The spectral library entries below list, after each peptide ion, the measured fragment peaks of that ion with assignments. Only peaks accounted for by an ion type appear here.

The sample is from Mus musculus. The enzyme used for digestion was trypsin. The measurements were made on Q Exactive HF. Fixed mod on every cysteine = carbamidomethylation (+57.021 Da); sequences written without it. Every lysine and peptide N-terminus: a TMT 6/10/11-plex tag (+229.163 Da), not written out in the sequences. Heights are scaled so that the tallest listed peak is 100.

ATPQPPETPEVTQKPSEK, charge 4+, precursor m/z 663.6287
101.072 : 8 <imm. Q>; 102.056 : 15 <imm. E>; 195.113 : 13 <int PP>
199.108 : 20 <int TP>; 226.119 : 6 <int PQ>; 227.103 : 38 <int PE>
230.171 : 100 <tag ion>; 273.213 : 15 <a1>; 301.208 : 24 <b1>
310.140 : 7 <int PET-H2O>; 324.156 : 15 <int PPE>; 326.172 : 6 <int PEV>
328.151 : 13 <int PET>; 374.260 : 9 <a2>; 376.276 : 43 <y1>
384.244 : 7 <b2-H2O>; 402.256 : 69 <b2>; 425.204 : 9 <int PPET>
471.313 : 7 <a3>; 505.320 : 5 <y2>; 523.837 : 9 <y5 2+>
587.864 : 7 <y6 2+>; 592.352 : 5 <y3>; 599.373 : 41 <a4>
627.368 : 77 <b4>; 638.388 : 17 <y7 2+>; 675.716 : 5 <y14 3+>
687.922 : 13 <y8 2+>; 689.405 : 56 <y4>; 752.445 : 5 <y9 2+>
800.971 : 35 <y10 2+>; 912.539 : 9 <int PEVTQK>; 964.544 : 5 <y13 2+>
1046.660 : 5 <y5>; 1275.764 : 4 <y7>
Probability: 0.99